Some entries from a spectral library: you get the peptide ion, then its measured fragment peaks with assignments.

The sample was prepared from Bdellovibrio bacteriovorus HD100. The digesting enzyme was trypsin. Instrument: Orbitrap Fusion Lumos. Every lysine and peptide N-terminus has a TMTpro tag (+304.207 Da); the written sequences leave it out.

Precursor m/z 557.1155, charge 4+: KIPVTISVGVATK
147.852 (8)
194.647 (9)
226.816 (100)
226.833 (28)
243.406 (9)
286.008 (9)
303.200 (14) y3-H2O^2+
305.213 (15) tag ion
316.859 (9)
348.079 (9)
369.258 (12) b1^2+
420.240 (13)
425.803 (59) b2^2+
444.191 (20)
449.968 (15)
451.319 (54) y1
462.353 (39)
477.068 (13)
523.863 (69) b4^2+
552.367 (58) y2
565.379 (39) b5-H2O^2+
574.386 (88) b5^2+
605.393 (21) y3-H2O
621.923 (19) b6-H2O^2+
623.405 (33) y3
630.928 (16) b6^2+
665.441 (40) b7-H2O^2+
665.942 (57) b7-H2O^2+ M+1
674.445 (46) b7^2+
675.396 (23)
681.393 (13)
714.974 (11) b8-H2O^2+
715.475 (11) b8-H2O^2+ M+1
732.362 (10)
752.491 (49) b9^2+
774.463 (10)
779.496 (16) y5
1155.909 (12)
1208.937 (12)
1646.084 (9)
Assignment confidence: very high